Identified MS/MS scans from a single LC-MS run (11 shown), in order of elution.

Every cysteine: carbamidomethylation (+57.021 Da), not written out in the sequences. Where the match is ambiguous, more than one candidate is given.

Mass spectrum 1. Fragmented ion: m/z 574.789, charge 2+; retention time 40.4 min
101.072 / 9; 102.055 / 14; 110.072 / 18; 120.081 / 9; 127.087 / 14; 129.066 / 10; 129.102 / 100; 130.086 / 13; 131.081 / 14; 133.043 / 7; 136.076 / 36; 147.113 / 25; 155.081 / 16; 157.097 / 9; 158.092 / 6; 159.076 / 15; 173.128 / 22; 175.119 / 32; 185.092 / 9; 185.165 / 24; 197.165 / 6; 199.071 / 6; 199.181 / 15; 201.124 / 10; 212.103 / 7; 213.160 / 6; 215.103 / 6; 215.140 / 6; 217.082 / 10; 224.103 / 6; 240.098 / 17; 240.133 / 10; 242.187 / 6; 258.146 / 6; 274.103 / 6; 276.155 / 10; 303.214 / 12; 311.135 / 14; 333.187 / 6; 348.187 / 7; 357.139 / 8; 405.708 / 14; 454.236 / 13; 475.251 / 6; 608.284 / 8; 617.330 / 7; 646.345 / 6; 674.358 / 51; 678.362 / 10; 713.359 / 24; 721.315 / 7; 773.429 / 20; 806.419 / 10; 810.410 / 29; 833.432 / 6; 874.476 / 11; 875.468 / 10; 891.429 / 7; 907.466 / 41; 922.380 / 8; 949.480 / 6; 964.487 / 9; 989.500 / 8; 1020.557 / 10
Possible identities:
- SPGPPPAPDASR (99%)
Modifications: none
Neutral mass: 1147.563 Da
Labelled peaks: 175.119: y1 +R, 333.187: y3 +AS, 713.359: y7, 810.410: y8 +P, 405.708: y8++, 907.466: y9 +P, 454.236: y9++, 964.487: y10 +G, 185.092: b2 +SP, 158.092: y1-NH3, 224.103: b3-H2O, 157.097: a2, 274.103: int DAS

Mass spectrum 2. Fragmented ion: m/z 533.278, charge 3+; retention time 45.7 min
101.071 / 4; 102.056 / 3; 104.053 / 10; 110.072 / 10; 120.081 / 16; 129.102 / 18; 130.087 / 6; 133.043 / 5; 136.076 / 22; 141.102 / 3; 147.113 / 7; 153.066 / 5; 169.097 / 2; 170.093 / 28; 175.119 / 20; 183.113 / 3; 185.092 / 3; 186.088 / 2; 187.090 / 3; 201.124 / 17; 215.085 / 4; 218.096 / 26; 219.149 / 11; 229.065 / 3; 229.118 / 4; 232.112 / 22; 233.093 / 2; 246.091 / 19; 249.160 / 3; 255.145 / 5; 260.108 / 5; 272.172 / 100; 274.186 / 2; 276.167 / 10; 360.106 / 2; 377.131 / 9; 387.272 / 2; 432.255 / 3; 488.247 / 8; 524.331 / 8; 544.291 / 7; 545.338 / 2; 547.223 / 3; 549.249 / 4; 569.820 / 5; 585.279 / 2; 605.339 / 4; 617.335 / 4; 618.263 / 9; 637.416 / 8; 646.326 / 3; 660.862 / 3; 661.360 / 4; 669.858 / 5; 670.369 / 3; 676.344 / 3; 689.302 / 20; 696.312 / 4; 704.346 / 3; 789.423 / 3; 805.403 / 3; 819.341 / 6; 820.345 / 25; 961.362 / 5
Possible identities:
- CVEAGSDNKLHLVR (90%)
Modifications: only the fixed ones
Neutral mass: 1596.812 Da
Labelled peaks: 175.119: y1 +R, 274.186: y2 +V, 387.272: y3 +L, 524.331: y4 +H, 637.416: y5 +L, 569.820: y10++, 605.339: y11++ +A, 669.858: y12++ +E, 260.108: b2 +CV, 133.043: a1, 232.112: a2, 102.056: imm(E), 110.072: imm(H)
Probably mixed in: NMMAACDPR (2+), giving 246.091: b2, 272.172: y2, 377.131: b3, 618.263: y5, 689.302: y6, 820.345: y7

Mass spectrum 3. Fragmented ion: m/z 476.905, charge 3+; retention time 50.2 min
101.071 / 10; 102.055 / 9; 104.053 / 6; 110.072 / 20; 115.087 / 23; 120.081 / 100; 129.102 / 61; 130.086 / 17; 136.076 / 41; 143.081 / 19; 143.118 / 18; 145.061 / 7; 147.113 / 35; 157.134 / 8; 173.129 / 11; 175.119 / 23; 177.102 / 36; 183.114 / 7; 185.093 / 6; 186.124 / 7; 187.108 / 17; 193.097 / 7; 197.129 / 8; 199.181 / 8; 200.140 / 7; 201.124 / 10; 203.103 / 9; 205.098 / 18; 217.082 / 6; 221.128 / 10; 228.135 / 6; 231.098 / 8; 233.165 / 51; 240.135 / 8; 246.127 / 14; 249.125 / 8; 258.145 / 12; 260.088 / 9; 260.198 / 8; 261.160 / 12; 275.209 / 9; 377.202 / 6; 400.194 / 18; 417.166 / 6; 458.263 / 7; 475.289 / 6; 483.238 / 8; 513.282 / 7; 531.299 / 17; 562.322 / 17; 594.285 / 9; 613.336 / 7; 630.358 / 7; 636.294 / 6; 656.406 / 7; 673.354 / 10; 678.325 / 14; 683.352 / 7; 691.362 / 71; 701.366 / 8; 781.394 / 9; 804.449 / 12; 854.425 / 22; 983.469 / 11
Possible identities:
- AAVGFEYEGKTEK (99%)
Modifications: none
Neutral mass: 1427.693 Da
Labelled peaks: 147.113: y1 +K, 377.202: y3 +TE, 562.322: y5 +GK, 691.362: y6 +E, 854.425: y7 +Y, 983.469: y8 +E, 594.285: y10++ +GF, 143.081: b2 +AA, 129.102: y1-H2O, 130.086: y1-NH3, 258.145: y2-H2O, 673.354: y6-H2O, 483.238: y8-H2O++, 115.087: a2, 228.135: int AVG, 102.055: imm(E), 120.081: imm(F), 136.076: imm(Y)

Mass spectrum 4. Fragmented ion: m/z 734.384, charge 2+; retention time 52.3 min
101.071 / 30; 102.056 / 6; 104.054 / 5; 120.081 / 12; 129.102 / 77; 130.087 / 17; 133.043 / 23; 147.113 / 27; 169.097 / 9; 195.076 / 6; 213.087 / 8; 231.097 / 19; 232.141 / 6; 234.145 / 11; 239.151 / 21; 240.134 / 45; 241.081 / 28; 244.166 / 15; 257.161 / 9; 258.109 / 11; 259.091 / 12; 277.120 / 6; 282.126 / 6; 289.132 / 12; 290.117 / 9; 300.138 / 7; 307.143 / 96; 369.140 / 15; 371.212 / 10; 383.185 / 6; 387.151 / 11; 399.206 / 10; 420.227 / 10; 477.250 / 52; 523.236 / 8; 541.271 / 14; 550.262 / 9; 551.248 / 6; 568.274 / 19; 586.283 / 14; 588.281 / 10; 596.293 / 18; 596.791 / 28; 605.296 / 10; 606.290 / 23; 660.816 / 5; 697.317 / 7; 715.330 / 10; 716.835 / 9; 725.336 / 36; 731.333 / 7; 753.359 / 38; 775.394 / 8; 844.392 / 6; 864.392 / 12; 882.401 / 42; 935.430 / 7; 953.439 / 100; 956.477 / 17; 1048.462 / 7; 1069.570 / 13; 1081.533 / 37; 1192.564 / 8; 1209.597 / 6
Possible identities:
- APMVLGHEAAGTVSK (90%)
Modifications: none
Neutral mass: 1466.753 Da
Labelled peaks: 147.113: y1 +K, 234.145: y2 +S, 956.477: y10, 1069.570: y11 +L, 169.097: b2 +AP, 300.138: b3 +M, 399.206: b4 +V, 129.102: y1-H2O, 130.087: y1-NH3, 282.126: b3-H2O, 371.212: a4, 102.056: imm(E), 104.054: imm(M)
Probably mixed in: EEQKAEFEGLCK (2+), giving 259.091: b2, 307.143: y2, 387.151: b3, 420.227: y3, 477.250: y4, 586.283: b5, 606.290: y5, 715.330: b6, 753.359: y6, 882.401: y7, 953.439: y8, 1048.462: b9, 1081.533: y9, 1209.597: y10

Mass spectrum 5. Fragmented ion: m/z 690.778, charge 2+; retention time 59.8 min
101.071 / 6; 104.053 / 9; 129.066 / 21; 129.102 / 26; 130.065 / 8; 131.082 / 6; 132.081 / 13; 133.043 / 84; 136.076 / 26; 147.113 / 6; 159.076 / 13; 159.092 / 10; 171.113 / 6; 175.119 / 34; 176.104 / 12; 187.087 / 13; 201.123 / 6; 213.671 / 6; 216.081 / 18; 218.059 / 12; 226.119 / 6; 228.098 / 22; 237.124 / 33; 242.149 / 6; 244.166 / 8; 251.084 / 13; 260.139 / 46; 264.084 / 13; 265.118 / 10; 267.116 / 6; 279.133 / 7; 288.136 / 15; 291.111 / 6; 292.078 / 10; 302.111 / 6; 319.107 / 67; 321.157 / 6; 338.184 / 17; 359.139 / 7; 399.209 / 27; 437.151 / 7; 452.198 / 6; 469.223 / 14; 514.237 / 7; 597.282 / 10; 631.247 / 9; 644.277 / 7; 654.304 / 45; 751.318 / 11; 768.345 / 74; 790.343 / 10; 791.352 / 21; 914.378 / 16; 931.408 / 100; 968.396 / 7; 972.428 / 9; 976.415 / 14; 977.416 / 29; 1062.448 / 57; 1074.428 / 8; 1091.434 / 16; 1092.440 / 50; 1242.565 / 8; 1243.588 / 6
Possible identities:
- TGCMYNGQMYR (99%)
Modifications: only the fixed ones
Neutral mass: 1379.541 Da
Labelled peaks: 175.119: y1 +R, 338.184: y2 +Y, 469.223: y3 +M, 597.282: y4 +Q, 654.304: y5 +G, 768.345: y6 +N, 931.408: y7 +Y, 1062.448: y8 +M, 159.076: b2 +TG, 319.107: b3 +C, 321.157: y2-NH3, 452.198: y3-NH3, 751.318: y6-NH3, 914.378: y7-NH3, 131.082: a2, 291.111: a3, 218.059: int GC, 264.084: int CM-CO, 292.078: int CM, 101.071: imm(Q), 104.053: imm(M), 133.043: imm(C(cam)), 136.076: imm(Y)

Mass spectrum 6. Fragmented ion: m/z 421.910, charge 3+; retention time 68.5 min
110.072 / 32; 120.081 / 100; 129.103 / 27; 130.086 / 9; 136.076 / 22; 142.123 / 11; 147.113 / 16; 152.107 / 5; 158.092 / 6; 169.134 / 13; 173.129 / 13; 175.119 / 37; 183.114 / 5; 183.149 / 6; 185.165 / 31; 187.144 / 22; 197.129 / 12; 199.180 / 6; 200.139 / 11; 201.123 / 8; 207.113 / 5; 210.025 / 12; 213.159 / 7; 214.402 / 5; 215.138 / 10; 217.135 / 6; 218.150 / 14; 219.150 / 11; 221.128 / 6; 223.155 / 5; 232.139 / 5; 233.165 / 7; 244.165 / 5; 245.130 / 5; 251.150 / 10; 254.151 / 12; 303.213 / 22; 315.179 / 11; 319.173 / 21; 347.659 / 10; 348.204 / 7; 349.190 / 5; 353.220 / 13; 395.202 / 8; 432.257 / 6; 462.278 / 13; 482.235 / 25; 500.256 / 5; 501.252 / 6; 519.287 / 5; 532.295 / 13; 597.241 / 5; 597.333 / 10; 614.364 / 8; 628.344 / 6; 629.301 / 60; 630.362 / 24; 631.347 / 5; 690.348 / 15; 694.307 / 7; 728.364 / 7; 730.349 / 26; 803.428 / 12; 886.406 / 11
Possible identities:
- LPLHLGNSISGR (99%)
Modifications: none
Neutral mass: 1262.708 Da
Labelled peaks: 175.119: y1 +R, 232.139: y2 +G, 319.173: y3 +S, 432.257: y4 +I, 519.287: y5 +S, 690.348: y7 +GN, 803.428: y8 +L, 158.092: y1-NH3, 183.149: a2, 110.072: imm(H)

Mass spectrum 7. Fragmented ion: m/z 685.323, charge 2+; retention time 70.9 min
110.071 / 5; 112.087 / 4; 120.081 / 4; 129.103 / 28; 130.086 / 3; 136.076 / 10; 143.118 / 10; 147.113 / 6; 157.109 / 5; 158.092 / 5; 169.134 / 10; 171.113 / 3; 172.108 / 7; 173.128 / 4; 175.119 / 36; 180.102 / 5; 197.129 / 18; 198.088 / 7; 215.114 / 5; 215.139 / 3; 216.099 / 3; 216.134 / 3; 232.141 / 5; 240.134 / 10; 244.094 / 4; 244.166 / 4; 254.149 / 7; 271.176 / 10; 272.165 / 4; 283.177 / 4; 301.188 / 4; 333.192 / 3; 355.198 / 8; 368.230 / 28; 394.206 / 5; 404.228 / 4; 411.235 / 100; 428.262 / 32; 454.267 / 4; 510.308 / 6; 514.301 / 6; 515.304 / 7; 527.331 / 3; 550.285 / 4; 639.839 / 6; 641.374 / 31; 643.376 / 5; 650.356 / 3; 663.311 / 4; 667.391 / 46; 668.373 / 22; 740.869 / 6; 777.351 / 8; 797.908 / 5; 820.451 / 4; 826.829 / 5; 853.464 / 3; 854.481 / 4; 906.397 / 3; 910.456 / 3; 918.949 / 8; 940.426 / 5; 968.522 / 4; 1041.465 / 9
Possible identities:
- GTGITYNSGDAWK (90%)
Modifications: none
Neutral mass: 1368.631 Da
Labelled peaks: 147.113: y1 +K, 333.192: y2 +W, 404.228: y3 +A, 663.311: y6 +SGD, 777.351: y7 +N, 940.426: y8 +Y, 1041.465: y9 +T, 216.099: b3 +GTG, 129.103: y1-H2O, 130.086: y1-NH3, 198.088: b3-H2O, 136.076: imm(Y)

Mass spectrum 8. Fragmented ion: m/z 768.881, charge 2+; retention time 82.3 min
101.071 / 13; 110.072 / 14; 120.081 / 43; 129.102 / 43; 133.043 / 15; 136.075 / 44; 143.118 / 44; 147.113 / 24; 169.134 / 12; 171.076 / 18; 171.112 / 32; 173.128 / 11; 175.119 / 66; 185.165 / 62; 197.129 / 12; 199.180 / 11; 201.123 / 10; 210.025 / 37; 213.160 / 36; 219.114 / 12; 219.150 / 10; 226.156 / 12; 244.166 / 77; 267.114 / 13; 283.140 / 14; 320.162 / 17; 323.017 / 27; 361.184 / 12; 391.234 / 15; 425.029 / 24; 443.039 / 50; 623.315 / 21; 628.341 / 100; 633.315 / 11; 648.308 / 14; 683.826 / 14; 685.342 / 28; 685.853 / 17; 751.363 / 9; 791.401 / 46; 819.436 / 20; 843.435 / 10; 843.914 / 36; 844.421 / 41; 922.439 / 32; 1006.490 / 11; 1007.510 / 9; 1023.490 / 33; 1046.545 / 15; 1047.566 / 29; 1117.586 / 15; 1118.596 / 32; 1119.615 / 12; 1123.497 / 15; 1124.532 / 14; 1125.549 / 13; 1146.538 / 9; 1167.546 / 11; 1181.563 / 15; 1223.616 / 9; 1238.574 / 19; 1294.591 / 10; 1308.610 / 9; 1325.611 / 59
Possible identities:
- GIAGACMEDKLFPK (99%)
Modifications: only the fixed ones
Neutral mass: 1535.747 Da
Labelled peaks: 147.113: y1 +K, 244.166: y2 +P, 391.234: y3 +F, 1007.510: y8, 1167.546: y9 +C, 1238.574: y10 +A, 648.308: y11++ +G, 683.826: y12++ +A, 171.112: b2 +GI, 1146.538: b11, 129.102: y1-H2O, 226.156: y2-H2O, 143.118: a2, 120.081: imm(F), 133.043: imm(C(cam))

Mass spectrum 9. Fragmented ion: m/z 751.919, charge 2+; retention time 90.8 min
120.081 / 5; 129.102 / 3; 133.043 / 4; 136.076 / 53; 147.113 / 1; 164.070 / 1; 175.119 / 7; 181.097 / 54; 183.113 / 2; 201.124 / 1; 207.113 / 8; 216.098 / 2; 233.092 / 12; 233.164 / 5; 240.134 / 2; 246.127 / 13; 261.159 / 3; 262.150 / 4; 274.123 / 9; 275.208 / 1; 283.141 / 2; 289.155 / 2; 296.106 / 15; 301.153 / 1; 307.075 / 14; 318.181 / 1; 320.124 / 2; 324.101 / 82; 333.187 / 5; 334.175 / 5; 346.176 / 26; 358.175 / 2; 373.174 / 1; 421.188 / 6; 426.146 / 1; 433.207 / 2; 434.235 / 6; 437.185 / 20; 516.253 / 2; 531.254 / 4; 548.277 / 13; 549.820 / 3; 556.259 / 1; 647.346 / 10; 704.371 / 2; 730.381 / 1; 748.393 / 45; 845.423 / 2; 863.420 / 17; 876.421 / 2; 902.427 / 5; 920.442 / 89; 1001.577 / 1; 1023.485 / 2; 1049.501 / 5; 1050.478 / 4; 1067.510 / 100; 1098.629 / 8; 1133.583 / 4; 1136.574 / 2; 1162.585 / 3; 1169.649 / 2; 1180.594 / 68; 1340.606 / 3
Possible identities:
- GLYAPGQLWLEKK (90%)
Modifications: none
Neutral mass: 1501.823 Da
Labelled peaks: 147.113: y1 +K, 275.208: y2 +K, 1001.577: y8, 1098.629: y9 +P, 549.820: y9++, 334.175: b3 +GLY, 129.102: y1-H2O, 136.076: imm(Y)

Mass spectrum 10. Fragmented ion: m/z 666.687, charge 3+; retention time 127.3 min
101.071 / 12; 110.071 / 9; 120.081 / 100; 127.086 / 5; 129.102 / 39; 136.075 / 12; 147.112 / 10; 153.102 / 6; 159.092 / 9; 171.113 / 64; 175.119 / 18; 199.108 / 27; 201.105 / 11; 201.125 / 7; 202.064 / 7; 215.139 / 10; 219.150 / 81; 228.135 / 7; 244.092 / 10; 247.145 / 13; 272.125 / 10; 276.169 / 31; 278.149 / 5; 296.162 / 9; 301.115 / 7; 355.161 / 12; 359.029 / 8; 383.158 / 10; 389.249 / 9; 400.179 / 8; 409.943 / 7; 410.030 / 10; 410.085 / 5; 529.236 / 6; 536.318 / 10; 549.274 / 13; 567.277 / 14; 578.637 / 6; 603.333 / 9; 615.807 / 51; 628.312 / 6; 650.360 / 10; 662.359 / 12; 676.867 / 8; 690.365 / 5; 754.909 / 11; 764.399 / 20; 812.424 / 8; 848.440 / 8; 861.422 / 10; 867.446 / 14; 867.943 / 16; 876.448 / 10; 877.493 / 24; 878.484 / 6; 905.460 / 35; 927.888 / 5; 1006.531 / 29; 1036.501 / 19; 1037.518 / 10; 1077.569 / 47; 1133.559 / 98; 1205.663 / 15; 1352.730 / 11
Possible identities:
- FVQDGVFKAELNNFLTR (99%)
Modifications: none
Neutral mass: 1997.039 Da
Labelled peaks: 175.119: y1 +R, 276.169: y2 +T, 389.249: y3 +L, 536.318: y4 +F, 650.360: y5 +N, 764.399: y6 +N, 877.493: y7 +L, 1006.531: y8 +E, 1077.569: y9 +A, 1205.663: y10 +K, 603.333: y10++, 1352.730: y11 +F, 676.867: y11++, 754.909: y13++ +GV, 812.424: y14++ +D, 876.448: y15++ +Q, 247.145: b2 +FV, 867.446: y15-H2O++, 867.943: y15-NH3++, 529.236: b5-H2O, 628.312: b6-H2O, 219.150: a2, 215.139: int LT, 228.135: int VQ, 244.092: int QD, 272.125: int DGV, 301.115: int QDG, 400.179: int VQDG, 101.071: imm(Q), 120.081: imm(F)

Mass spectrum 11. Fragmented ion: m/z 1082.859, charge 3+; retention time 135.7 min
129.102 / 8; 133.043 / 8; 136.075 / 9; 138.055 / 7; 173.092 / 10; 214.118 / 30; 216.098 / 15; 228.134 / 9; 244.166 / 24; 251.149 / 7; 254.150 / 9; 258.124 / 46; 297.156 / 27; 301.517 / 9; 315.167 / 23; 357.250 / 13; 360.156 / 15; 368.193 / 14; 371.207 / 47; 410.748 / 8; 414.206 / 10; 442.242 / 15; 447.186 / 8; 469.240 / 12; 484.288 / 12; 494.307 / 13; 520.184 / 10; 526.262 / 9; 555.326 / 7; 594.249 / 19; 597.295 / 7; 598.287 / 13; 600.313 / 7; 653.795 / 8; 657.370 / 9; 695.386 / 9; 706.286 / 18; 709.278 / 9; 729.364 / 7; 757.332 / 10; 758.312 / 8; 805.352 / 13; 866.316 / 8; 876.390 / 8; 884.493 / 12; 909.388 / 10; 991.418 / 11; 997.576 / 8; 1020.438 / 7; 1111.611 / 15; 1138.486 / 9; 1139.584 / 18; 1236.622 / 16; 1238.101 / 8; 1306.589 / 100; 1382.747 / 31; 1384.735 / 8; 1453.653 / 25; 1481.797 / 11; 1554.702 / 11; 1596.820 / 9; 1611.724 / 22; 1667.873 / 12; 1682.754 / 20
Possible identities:
- VNTATGACPFDSMQVADVGDVNLNLYHLPK (90%)
Modifications: only the fixed ones
Neutral mass: 3245.555 Da
Labelled peaks: 244.166: y2 +PK, 357.250: y3 +L, 494.307: y4 +H, 657.370: y5 +Y, 884.493: y7 +NL, 997.576: y8 +L, 1111.611: y9 +N, 1382.747: y12 +GDV, 1481.797: y13 +V, 1596.820: y14 +D, 1667.873: y15 +A, 1236.622: y22++, 214.118: b2 +VN, 315.167: b3 +T, 129.102: y1-H2O, 297.156: b3-H2O, 368.193: b4-H2O, 469.240: b5-H2O, 526.262: b6-H2O, 597.295: b7-H2O, 598.287: b7-NH3, 757.332: b8-H2O, 758.312: b8-NH3, 360.156: int PFD, 447.186: int PFDS, 520.184: int CPFD, 706.286: int PFDSMQ, 133.043: imm(C(cam)), 136.075: imm(Y)

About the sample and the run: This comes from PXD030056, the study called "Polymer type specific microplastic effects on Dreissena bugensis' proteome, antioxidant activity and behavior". The origin of the sample is Dreissena rostriformis bugensis. Digestive gland lysed in urea/thiourea/CHAPS buffer, sonicated, reduced, alkylated and trypsin-digested in solution; nano-LC on PepMap C18 (50 cm) with 170 min gradient; Q Exactive HF-X data-dependent acquisition, top 15. The sample: material: digestive gland. Peptides were generated by digestion with trypsin. Note that the instrument was Q Exactive HF-X.